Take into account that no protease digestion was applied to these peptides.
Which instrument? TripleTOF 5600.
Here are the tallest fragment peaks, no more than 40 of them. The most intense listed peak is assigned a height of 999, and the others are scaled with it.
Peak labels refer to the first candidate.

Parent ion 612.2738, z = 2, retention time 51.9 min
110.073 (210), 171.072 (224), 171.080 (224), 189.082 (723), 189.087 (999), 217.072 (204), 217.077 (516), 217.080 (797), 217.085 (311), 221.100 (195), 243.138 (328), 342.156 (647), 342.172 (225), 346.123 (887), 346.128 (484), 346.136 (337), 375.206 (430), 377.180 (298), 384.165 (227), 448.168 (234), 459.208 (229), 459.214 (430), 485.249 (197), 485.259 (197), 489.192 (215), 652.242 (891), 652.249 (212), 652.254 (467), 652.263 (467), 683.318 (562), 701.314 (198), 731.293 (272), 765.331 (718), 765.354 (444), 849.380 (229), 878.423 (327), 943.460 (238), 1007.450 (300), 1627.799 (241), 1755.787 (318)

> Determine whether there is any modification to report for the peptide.
Yes, as follows: oxidation on M7.

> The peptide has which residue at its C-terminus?
W, tryptophan.

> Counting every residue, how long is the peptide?
9 amino acid residues.

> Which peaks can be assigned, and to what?
y2 (342.156) | y3 (489.192) | y4 (652.254) | y5 (765.331) | y6 (878.423) | y7 (1007.450) | b2 (217.080) | b3 (346.123) | b4 (459.208) | y7-CH4SO (943.460) | a2 (189.087) | internal YM[Oxidation]H (448.168) | internal EELI (485.259) | imm(H) (110.073)

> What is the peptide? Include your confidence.
SEELIYM[Oxidation]HW (prob. 99%)

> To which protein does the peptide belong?
Putative phospholipase B-like 2 (PLBD2, Q8NHP8), residues 126 to 134.

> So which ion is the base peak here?
The ion a2 gives the peak at m/z 189.087; it corresponds to the first 2 residues (SE), charge 1+, minus CO.

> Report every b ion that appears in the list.
b2, b3 and b4.

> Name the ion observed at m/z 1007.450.
Ion y7 is the peak at m/z 1007.450: the last 7 residues (ELIYMHW), charge 1+.